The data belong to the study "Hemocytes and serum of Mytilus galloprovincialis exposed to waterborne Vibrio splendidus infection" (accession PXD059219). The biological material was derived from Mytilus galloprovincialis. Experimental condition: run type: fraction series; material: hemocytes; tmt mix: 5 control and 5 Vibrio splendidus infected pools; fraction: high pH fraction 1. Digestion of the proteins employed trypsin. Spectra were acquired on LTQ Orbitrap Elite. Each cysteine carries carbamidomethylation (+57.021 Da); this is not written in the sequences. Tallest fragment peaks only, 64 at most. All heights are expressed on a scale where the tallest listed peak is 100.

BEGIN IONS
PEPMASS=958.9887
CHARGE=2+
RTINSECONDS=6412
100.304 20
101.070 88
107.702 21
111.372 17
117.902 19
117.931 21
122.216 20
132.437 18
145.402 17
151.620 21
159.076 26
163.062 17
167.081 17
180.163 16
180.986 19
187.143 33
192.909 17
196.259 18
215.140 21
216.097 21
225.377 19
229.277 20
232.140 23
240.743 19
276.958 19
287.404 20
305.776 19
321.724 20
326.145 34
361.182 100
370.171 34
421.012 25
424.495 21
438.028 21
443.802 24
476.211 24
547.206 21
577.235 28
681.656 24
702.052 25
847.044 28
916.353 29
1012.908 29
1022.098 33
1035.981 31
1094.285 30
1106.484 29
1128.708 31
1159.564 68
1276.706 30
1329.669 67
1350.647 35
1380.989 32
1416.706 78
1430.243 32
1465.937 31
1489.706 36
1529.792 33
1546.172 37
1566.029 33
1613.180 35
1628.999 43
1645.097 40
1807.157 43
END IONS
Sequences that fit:
1. ASQTLSGLVTQQNLDEGR, probability 90%
Modified residues: none | Intensity explained: 28% | Backbone bonds with an ion: 8 of 17 | From protein: Malic enzyme (MGAL_10B040490, A0A8B6DP52) | Position in protein: 522-539 | Species: Mytilus galloprovincialis | Neutral mass: 1915.963 Da | Order not shown by the fragments: A1-S2, Q3-T4, G7-L8, V9-L14, G17-R18
Identified fragments: 232.140 -> y2; 361.182 -> y3; 476.211 -> y4; 1159.564 -> y10; 1329.669 -> y12; 1416.706 -> y13; 1529.792 -> y14; 159.076 -> b2; 370.171 -> b4-H2O; 101.070 -> immonium Q